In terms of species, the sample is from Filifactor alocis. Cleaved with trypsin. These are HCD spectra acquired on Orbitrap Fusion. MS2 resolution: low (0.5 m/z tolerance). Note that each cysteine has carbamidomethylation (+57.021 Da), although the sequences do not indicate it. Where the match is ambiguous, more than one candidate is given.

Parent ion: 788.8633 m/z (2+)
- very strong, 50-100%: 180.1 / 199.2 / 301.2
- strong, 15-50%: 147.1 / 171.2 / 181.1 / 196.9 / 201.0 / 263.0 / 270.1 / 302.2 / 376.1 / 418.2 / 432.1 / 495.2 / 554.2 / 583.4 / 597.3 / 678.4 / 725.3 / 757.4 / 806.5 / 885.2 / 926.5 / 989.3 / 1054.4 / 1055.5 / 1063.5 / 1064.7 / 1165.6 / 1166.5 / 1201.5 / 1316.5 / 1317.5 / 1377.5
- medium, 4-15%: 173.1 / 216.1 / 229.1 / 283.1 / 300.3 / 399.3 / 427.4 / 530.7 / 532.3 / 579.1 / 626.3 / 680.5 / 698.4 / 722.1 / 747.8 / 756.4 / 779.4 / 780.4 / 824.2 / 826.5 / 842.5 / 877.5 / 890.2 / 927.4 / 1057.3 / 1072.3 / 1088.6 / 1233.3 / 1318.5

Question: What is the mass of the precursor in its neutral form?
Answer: It comes to 1575.712 Da, via (m/z − 1.00728) × 2.

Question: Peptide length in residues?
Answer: 14 residues.

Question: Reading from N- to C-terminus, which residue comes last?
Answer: Lysine, symbol K.

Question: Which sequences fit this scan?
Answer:
- LM(+15.99)DFGAFAEFMPGK 99%

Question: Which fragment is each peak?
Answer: y3 at 301.2, y4 at 432.1, a4 at 495.2, y10 at 1054.4, b3 at 376.1, y8 at 926.5, y1 at 147.1, y11 at 1201.5, y12 at 1316.5, y5 at 579.1, y3-H2O at 283.1, y7 at 779.4, y8 iso1 at 927.4

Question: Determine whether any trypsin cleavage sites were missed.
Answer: No missed cleavages.

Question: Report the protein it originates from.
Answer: Polyribonucleotide nucleotidyltransferase (pnp, D6GRX8), residues 629 to 642.

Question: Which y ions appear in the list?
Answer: y1, y3, y4, y5, y7, y8, y10, y11 and y12.